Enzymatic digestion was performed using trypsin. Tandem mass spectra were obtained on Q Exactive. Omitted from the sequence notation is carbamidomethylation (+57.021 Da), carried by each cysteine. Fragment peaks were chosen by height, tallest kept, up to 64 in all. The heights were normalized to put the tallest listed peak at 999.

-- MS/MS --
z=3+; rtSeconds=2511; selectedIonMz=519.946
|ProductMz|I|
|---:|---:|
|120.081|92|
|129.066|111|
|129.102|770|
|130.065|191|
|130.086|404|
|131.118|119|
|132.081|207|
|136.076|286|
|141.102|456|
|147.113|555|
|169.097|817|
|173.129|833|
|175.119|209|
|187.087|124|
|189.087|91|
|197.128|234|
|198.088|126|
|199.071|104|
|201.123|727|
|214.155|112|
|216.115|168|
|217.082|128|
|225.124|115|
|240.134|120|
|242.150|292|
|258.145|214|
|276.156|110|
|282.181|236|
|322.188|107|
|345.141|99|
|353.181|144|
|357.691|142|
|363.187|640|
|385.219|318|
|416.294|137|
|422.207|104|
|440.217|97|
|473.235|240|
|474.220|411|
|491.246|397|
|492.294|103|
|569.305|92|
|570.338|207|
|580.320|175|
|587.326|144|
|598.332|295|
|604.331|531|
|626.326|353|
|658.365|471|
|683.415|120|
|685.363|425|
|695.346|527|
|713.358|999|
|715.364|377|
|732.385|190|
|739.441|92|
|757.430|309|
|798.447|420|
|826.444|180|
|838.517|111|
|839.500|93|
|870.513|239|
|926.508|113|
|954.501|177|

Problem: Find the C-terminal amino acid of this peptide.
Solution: Lysine (K).

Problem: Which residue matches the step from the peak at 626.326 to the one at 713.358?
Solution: A residue mass of 87.032, that of serine (S), matches the observed gap of 87.032.

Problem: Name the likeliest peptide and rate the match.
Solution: DIRPSGSLQIQSEK - 0.99

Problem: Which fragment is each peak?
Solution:
  129.102 y1-H2O
  130.086 y1-NH3
  147.113 y1
  189.087 int(SE-CO)
  199.071 int(SE-H2O)
  201.123 a2
  214.155 int(LQ-CO)
  217.082 int(SE)
  242.150 int(LQ)
  258.145 y2-H2O
  276.156 y2
  345.141 int(QSE)
  357.691 y6-H2O 2+
  363.187 y3
  385.219 b3
  473.235 y4-H2O
  474.220 y4-NH3
  491.246 y4
  569.305 b5
  598.332 b11 2+
  604.331 y5
  626.326 b6
  685.363 a7
  695.346 b7-H2O
  713.358 b7
  715.364 y6-NH3
  732.385 y6
  798.447 a8
  826.444 b8
  926.508 a9
  954.501 b9

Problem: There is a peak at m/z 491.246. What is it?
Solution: That peak, m/z 491.246, is y4: the last 4 residues (QSEK), charge 1+.

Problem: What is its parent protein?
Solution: Chemotaxis protein CheW (cheW-1, F7IUZ1), residues 235 to 248.

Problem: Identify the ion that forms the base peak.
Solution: What appears at m/z 713.358 is b7, namely the first 7 residues (DIRPSGS), charge 1+.